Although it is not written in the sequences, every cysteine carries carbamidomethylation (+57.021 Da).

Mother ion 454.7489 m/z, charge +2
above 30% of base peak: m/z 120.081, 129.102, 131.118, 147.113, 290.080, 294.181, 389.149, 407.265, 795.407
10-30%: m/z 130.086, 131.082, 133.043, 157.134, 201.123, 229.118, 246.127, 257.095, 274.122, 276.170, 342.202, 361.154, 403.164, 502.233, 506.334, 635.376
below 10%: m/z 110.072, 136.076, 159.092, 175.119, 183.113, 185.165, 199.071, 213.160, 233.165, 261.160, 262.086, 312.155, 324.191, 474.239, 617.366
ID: LCEVIFK [likely] or ICEVIFK [unlikely]
The I/L forms fit the peaks equally well.
Labelled peaks (first sequence): 120.08 (imm. F), 129.10 (y1-H2O), 130.09 (y1-NH3), 133.04 (imm. C(cam)), 147.11 (y1), 185.17 (VI-CO internal), 201.12 (EV-CO internal), 213.16 (VI internal), 229.12 (EV internal), 233.17 (IF-CO internal), 246.13 (a2), 261.16 (IF internal), 262.09 (CE-CO internal), 274.12 (b2), 276.17 (y2-H2O), 290.08 (CE internal), 294.18 (y2), 324.19 (EVI-H2O internal), 342.20 (EVI internal), 389.15 (CEV internal), 403.16 (b3), 407.27 (y3), 474.24 (a4), 502.23 (b4), 506.33 (y4), 617.37 (y5-H2O), 635.38 (y5), 795.41 (y6)

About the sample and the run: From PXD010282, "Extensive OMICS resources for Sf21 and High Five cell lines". Organisms in this study: Spodoptera frugiperda and Trichoplusia ni. Digestion protease: trypsin. Charge deconvolution was applied to those fragments whose charge was readable.